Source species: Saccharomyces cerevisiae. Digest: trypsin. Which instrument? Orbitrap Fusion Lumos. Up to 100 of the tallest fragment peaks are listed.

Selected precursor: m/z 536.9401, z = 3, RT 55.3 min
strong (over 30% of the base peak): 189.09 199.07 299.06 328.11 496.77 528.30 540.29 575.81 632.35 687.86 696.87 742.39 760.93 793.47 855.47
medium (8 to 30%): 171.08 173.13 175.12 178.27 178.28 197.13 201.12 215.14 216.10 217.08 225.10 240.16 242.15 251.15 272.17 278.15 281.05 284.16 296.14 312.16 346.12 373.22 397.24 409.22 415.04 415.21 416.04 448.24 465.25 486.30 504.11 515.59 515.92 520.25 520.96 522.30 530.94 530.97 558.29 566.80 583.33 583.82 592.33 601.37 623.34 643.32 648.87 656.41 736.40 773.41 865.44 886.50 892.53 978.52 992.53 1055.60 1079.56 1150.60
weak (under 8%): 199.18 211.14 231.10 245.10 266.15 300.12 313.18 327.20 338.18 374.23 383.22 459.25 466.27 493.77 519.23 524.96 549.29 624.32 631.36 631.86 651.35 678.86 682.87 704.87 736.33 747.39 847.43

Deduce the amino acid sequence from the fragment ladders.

The precursor ion (m/z 536.9401, charge 3+) has a neutral mass of 1607.798 Da.

Here is the y series, read from the C-terminus and starting from water plus a proton (19.018):
y2 278.15: +259.13 = a gap, perhaps K + M
y3 415.21: +137.06 = H
y4 528.30: +113.09 = L/I
y5 643.32: +115.02 = D
y6 742.39: +99.07 = V
y7 855.47: +113.08 = L/I
y8 992.53: +137.06 = H
y9 1079.56: +87.03 = S
y10 1150.60: +71.04 = A
What is left from the last y ion to MH+: 458.21 = residues not identified by this step

b ions read from the N-terminal end; the starting point is a proton (1.007):
b2 217.08: +216.07 = a gap, perhaps D + T, or E + S
b3 346.12: +129.04 = E

b 346.12 plus y 1150.60 differs from the neutral mass plus two protons by 113.09 = L/I

Putting the steps together: (216.07 Da)ELASHLVDLH(259.13 Da). This is not a full sequence. L = Leu or Ile.

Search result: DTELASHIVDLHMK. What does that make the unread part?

216.07 Da is DT, whose residues add up to 216.075.
259.13 Da is MK, whose residues add up to 259.135.
The whole peptide comes to 1607.798 Da, against 1607.798 measured.

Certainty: 0.99
Matched peaks:
189.09 → a2+
199.07 → b2-H2O+
217.08 → b2+
225.10 → internal-SH
231.10 → internal-TE
251.15 → internal-HI
278.15 → y2+
296.14 → internal-ASH
328.11 → b3-H2O+
338.18 → internal-SHI
346.12 → b3+
409.22 → internal-LASH
415.21 → y3+
465.25 → internal-HIVD
496.77 → y8++
528.30 → y4+
530.94 → parent-H2O+++
540.29 → y9++
566.80 → y10-H2O++
575.81 → y10++
623.34 → y11-H2O++
632.35 → y11++
643.32 → y5+
687.86 → y12-H2O++
696.87 → y12++
736.33 → b7-H2O+
742.39 → y6+
747.39 → y13++
855.47 → y7+
992.53 → y8+
1079.56 → y9+
1150.60 → y10+